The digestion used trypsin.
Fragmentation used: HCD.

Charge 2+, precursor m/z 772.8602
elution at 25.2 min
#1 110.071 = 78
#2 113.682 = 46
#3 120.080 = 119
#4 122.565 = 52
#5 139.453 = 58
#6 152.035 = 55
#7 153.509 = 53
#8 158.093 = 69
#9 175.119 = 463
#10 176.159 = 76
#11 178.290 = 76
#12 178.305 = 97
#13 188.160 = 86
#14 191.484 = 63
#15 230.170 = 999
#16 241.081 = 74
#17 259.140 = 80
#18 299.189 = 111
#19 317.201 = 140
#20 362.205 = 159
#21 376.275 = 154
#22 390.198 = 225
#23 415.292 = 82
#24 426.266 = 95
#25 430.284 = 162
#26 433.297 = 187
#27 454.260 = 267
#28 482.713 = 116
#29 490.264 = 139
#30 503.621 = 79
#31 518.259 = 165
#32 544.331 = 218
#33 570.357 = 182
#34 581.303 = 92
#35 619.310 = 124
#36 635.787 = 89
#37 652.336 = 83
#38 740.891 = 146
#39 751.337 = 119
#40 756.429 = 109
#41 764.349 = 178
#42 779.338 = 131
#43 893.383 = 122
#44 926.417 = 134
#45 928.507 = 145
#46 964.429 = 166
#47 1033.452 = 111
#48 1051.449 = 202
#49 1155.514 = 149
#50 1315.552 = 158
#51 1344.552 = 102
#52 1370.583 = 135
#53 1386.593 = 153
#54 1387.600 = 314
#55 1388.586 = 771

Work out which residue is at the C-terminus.
R, arginine.

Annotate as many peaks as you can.
- y1 +R, 175.119
- y5, 581.303
- y6 +A, 652.336
- y8 +C(cam)N, 926.417
- y10 +QT, 1155.514
- b1 +(tmt)-C(cam), 390.198
- b2 +Q, 518.259
- b3 +T, 619.310
- b4 +C(cam), 779.338
- b5 +N, 893.383
- b6 +A, 964.429
- b7 +S, 1051.449
- b10 +FAT, 1370.583
- y1-NH3, 158.093
- y2-NH3, 259.140
- b7-H2O, 1033.452
- a1, 362.205
- a2, 490.264
- a4, 751.337
- p-NH3++, 764.349
- F immonium, 120.080
- intact tag, 230.170

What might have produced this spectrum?
(tmt)-C(cam)QTC(cam)NASFATR
Reliability: very strong, 99%

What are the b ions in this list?
b1, b2, b3, b4, b5, b6, b7 and b10.

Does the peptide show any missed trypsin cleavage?
Count: 0.